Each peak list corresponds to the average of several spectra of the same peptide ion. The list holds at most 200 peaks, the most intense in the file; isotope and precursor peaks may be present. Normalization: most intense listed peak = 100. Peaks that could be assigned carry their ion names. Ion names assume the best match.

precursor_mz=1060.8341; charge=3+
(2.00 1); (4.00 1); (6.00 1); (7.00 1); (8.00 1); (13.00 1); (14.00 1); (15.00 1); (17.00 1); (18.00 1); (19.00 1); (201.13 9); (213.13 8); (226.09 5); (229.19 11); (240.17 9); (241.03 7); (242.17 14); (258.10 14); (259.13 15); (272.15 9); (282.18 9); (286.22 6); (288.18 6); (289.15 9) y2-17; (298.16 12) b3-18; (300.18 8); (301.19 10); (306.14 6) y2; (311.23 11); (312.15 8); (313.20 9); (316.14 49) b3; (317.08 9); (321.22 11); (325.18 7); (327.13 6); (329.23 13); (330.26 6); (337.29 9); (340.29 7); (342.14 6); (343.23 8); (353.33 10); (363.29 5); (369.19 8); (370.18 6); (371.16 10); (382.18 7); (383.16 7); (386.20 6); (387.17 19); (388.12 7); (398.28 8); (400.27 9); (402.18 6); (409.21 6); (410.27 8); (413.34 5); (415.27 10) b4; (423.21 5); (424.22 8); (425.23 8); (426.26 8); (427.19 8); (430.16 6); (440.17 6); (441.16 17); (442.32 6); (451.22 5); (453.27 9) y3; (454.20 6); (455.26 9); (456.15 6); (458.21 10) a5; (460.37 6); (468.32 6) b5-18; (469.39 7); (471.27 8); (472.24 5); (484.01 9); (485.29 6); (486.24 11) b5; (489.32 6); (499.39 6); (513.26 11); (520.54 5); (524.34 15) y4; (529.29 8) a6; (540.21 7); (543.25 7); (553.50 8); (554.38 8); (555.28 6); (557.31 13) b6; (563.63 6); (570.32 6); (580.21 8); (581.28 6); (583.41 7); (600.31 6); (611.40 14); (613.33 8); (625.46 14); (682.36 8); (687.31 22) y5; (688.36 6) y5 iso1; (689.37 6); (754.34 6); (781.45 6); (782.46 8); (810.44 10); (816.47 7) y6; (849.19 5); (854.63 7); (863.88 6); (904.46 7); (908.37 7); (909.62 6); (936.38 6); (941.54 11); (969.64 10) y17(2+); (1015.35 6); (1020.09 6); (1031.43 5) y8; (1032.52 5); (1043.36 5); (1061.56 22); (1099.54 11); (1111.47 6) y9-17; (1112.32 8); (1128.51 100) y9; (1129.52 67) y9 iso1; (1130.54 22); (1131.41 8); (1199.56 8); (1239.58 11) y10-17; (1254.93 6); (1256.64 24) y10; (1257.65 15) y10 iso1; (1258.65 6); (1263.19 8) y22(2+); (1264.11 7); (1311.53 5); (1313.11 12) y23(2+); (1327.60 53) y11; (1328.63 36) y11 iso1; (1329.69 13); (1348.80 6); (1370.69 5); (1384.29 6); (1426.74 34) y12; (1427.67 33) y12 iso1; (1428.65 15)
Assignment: GEEVAAVSLQC(+57.02)VGPGHYVAQPQSEYAFMR (firm)
Monoisotopic mass: 3179.4805 Da
Cleavages seen: 16 of 28
Source protein: Glutathione import ATP-binding protein GsiA (gsiA, P75796)
Location: 594-622
Order not shown by the fragments: G1-E3, S8-V12, G13-Y17, Q22-S23, M28-R29

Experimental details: Derived from Escherichia coli. Tandem mass spectra were obtained by HCD. Fragment tolerance: 0.5 m/z.